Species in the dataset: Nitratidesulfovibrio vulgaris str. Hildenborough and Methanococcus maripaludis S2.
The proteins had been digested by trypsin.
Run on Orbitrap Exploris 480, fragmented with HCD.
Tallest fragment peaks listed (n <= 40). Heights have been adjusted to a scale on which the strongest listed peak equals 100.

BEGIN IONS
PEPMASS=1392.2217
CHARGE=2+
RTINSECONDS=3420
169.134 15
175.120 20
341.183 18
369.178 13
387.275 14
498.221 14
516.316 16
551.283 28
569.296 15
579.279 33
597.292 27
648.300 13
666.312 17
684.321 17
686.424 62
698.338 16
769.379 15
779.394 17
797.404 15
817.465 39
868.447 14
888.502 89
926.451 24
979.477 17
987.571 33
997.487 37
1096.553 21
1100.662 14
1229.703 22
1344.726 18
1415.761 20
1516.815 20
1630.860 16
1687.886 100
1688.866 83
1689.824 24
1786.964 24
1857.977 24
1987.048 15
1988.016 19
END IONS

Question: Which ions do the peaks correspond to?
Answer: 175.120 [y1 +R], 387.275 [y3 +LV], 516.316 [y4 +E], 686.424 [y6 +GL], 817.465 [y7 +M], 888.502 [y8 +A], 987.571 [y9 +V], 1100.662 [y10 +L], 1229.703 [y11 +E], 1344.726 [y12 +D], 1415.761 [y13 +A], 1516.815 [y14 +T], 1630.860 [y15 +N], 1687.886 [y16 +G], 1786.964 [y17 +V], 1857.977 [y18 +A], 1987.048 [y19 +E], 498.221 [b5], 597.292 [b6 +V], 684.321 [b7 +S], 797.404 [b8 +L], 926.451 [b9 +E], 997.487 [b10 +A], 1096.553 [b11 +V], 579.279 [b6-H2O], 666.312 [b7-H2O], 779.394 [b8-H2O], 979.477 [b10-H2O], 569.296 [a6], 341.183 [int(GPVS)], 369.178 [int(VDGP)]

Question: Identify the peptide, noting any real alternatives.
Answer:
* EVDGPVSLEAVGNTADELVAMGLELVR (confidence 99%)

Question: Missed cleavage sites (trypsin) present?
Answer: The peptide contains none.